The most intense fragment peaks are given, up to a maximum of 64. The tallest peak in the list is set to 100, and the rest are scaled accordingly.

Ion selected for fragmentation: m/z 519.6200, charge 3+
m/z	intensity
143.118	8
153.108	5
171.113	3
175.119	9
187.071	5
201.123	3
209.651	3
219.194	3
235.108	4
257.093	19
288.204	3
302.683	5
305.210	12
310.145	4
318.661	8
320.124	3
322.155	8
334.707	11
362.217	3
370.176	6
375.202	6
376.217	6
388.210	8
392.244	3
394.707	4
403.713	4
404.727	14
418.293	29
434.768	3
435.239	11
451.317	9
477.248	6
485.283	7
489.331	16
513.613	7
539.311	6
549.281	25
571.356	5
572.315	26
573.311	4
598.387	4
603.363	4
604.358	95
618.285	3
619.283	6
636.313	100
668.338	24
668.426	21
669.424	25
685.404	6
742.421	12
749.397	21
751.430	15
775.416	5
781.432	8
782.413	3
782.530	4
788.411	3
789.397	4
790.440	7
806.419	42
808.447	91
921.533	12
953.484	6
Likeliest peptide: (itraq8)-IADFGLSNLM(ox)R
Match probability: 99%
Modifications: an iTRAQ 8-plex tag on the N-terminus and oxidation on M10
Monoisotopic mass: 1555.8335 Da
Error: +3.0 ppm
Explained intensity: 73%
Bond coverage: 10 of 10
Protein: non-specific serine/threonine protein kinase (PTTT1_LOCUS4281, A0A8J9SNC0)
Location: 126-136
Protein's organism: Phaeodactylum tricornutum
Assignments: 636.313: y5+ | 604.358: b3+ | 808.447: b5+ | 806.419: y7+ | 418.293: b1+ | 572.315: y5-CH4SO+ | 549.281: y4+ | 749.397: y6+ | 489.331: b2+ | 751.430: b4+ | 921.533: b6+ | 742.421: y7-CH4SO+ | 305.210: tag ion | 435.239: y3+ | 175.119: y1+ | 322.155: y2+ | 318.661: y5++ | 143.118: int GL-CO | 485.283: y4-CH4SO+ | 790.440: b5-H2O+ | 513.613: precursor-H2O+++ | 477.248: y8++ | 375.202: y6++ | 619.283: y5-NH3+ | 953.484: y8+ | 187.071: int AD | 394.707: y7-H2O++ | 403.713: y7++ | 310.145: y5-NH3++ | 789.397: y7-NH3+ | 171.113: int GL | 788.411: y7-H2O+ | 320.124: int DFG | 201.123: int LS

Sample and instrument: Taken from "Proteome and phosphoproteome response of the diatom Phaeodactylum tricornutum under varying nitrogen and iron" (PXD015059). Species of origin: Phaeodactylum tricornutum. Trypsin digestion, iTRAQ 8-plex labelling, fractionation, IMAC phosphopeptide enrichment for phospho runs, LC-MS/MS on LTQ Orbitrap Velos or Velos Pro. Digestion was done with trypsin. Tandem mass spectra were obtained on LTQ Orbitrap Velos.